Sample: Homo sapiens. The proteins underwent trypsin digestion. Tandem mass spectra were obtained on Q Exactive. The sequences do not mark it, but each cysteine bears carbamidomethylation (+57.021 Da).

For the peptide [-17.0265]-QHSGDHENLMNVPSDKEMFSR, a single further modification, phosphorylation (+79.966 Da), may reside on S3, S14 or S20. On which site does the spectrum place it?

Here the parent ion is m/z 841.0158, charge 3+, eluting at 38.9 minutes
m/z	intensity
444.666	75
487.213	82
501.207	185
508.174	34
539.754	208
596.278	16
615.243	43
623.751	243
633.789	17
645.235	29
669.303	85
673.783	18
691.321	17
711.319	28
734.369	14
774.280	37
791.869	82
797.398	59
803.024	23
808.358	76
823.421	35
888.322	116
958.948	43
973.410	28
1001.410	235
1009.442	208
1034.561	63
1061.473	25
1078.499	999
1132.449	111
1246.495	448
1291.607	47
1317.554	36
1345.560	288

The peptide is [-17.0265]-QHSGDHENLMNVPS[+79.9663]DKEMFSR, with the modification on S14. y5 at 669.303 and y6 at 797.398: consistent with S14, not with S20. Take b11^2 at 623.751, b11 at 1246.495 and b12 at 1345.560: this evidence fits S14 and not S3.

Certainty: 0.99
Peak identities:
444.67 b8^2
501.21 b9^2
508.17 b5
539.75 y9-H3PO4^2
615.24 b11-NH3^2
623.75 b11^2
645.24 b6
669.30 y5
774.28 b7
797.40 y6
808.36 p-H3PO4^3
888.32 b8
973.41 a9
1001.41 b9
1078.50 y9-H3PO4
1132.45 b10
1246.50 b11
1291.61 y11-H3PO4
1345.56 b12